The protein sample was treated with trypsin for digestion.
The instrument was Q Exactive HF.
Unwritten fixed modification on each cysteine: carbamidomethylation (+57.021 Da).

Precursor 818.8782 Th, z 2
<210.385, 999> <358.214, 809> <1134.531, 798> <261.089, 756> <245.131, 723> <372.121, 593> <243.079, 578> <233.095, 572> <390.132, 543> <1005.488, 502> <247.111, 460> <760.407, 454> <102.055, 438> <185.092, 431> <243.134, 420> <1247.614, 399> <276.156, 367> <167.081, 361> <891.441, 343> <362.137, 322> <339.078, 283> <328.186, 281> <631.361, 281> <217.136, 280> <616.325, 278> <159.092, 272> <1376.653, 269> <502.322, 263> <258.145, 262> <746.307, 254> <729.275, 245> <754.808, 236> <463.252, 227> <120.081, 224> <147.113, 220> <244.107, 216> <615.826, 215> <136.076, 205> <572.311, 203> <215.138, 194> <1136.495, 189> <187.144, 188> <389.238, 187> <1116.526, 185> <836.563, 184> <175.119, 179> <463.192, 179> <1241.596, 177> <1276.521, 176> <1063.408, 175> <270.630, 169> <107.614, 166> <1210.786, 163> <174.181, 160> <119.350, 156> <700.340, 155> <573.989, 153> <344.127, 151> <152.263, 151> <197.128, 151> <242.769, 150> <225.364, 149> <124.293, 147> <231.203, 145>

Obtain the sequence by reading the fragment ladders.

For the precursor at m/z 818.8782 in charge state 2+, the neutral mass is 1635.742 Da.

y ladder, starting at 19.018 for water plus a proton, read from the C-terminus:
y1 147.113: +128.095 = K
y2 276.156: +129.043 = E
y3 389.238: +113.082 = L/I
y4 502.322: +113.084 = L/I
y5 631.361: +129.039 = E
y6 760.407: +129.046 = E
y7 891.441: +131.034 = M
y8 1005.488: +114.047 = N
y9 1134.531: +129.043 = E
y10 1247.614: +113.083 = L/I
y11 1376.653: +129.039 = E
What is left from the last y ion to MH+: 260.10 = possibly E + M, or P + Y

In the b series, reading runs from the N-terminus and begins at a proton (1.007):
b2 261.089: +260.082 = possibly E + M
b3 390.132: +129.043 = E
b 746.307: +356.175 = a stretch that the mass alone does not identify

These singly charged ions give only part of the sequence: <260.082>ELENMEELLEK. Leu and Ile weigh the same, so both are written L.

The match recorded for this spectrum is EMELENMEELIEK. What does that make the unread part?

The gap of 260.082 is EM, calculated 260.083.
Calculated mass 1635.737 Da; observed 1635.742 Da.

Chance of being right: 99%
Fragment annotation:
y1 +K 147.113
y2 +E 276.156
y3 +I 389.238
y4 +L 502.322
y5 +E 631.361
y6 +E 760.407
y7 +M 891.441
y8 +N 1005.488
y9 +E 1134.531
y10 +L 1247.614
y11 +E 1376.653
b2 +EM 261.089
b3 +E 390.132
b6 +LEN 746.307
y2-H2O 258.145
y9-H2O 1116.526
b2-H2O 243.079
b3-H2O 372.121
b6-NH3 729.275
a1 102.055
a2 233.095
a3 362.137
int EL-CO 215.138
int EL 243.134